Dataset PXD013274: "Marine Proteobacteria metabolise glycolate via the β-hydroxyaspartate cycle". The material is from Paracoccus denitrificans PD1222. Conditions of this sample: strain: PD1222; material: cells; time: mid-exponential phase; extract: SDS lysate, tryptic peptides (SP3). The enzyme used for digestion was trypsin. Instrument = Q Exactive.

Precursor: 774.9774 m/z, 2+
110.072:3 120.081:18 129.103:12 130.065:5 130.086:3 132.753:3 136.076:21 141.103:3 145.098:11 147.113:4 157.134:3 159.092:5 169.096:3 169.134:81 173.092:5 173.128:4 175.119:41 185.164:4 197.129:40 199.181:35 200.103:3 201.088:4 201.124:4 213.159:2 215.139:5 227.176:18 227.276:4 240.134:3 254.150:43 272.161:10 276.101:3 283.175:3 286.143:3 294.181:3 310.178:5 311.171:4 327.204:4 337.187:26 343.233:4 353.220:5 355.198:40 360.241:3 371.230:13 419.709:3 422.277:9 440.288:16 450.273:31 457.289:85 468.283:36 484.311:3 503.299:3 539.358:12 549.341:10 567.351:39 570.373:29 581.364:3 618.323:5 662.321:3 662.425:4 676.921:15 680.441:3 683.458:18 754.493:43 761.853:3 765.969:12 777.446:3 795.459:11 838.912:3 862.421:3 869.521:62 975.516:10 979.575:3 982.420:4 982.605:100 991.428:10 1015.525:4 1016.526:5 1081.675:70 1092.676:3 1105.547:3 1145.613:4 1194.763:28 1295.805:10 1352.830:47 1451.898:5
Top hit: PVGTLVLDALLPGKR (confident, 99%)
Molecular formula: C71H125N19O19
Mass error: +0.2 ppm
Explained intensity: 82%
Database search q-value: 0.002
Observed mass: 1547.940 Da
Residues whose order the peaks leave open: P12-K14
Fragment matches: 169.134 -> a2, 175.119 -> y1, 185.164 -> int LV-CO, 197.129 -> b2, 199.181 -> int LL-CO, 213.159 -> int LV, 215.139 -> int TL, 227.176 -> int LL, 254.150 -> b3, 272.161 -> int GTL, 283.175 -> int PGK, 327.204 -> a4, 337.187 -> b4-H2O, 355.198 -> b4, 371.230 -> int VGTL, 440.288 -> a5, 450.273 -> b5-H2O, 457.289 -> y4, 468.283 -> b5, 539.358 -> a6, 549.341 -> b6-H2O, 567.351 -> b6, 570.373 -> y5, 662.425 -> b7-H2O, 676.921 -> y13^2, 680.441 -> b7, 683.458 -> y6, 754.493 -> y7, 765.969 -> precursor-H2O^2, 777.446 -> b8-H2O, 795.459 -> b8, 869.521 -> y8, 979.575 -> b10, 982.605 -> y9, 1081.675 -> y10, 1092.676 -> b11, 1194.763 -> y11, 1295.805 -> y12, 1352.830 -> y13, 1451.898 -> y14